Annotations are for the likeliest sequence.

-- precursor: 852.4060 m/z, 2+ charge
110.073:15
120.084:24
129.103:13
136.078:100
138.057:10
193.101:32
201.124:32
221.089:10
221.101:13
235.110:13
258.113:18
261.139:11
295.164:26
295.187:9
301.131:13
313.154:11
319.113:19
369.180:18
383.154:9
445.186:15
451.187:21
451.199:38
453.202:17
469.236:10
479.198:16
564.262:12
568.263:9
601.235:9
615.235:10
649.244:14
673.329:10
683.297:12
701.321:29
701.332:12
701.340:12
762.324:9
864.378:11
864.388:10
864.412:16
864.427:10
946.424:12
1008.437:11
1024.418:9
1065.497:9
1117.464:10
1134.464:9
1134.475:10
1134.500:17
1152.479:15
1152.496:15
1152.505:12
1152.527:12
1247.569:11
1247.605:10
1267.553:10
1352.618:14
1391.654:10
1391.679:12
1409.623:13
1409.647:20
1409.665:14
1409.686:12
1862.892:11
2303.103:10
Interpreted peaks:
- 110.073: Imm-H
- 136.078: Imm-Y
- 295.164: y2
- 451.187: b4
- 564.262: b5
- 673.329: a6
- 701.321: b6
- 864.388: b7
- 1008.437: b9
- 1134.475: b11-18
- 1152.496: b11
- 1247.569: b12-18
- 1352.618: b13
- 1409.623: b14
Leading candidate: TSFDIHYGSGSLSGYL
Match confidence: very high, 99%
Lower-ranked matches: none close
Mods: none
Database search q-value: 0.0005
From protein: Cathepsin D (CTSD, P07339)
Species: Homo sapiens
Order not shown by the fragments: T1-D4, G8-S9, G10-S11, L12-S13, Y15-L16

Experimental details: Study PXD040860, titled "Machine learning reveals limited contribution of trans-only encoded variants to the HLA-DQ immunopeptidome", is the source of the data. Biological source: Homo sapiens. Sample details: run type: fraction series; strain: IHW09090; material: HLA-homozygous B lymphoblastoid cells; medium: RPMI with 15% fetal bovine serum and sodium pyruvate; extract: HLA-DQ-bound peptides (SPVL3 antibody affinity eluate); fraction: RP-HPLC fraction 24. Protease treatment was omitted before the peptides were measured. The instrument used was TripleTOF 5600.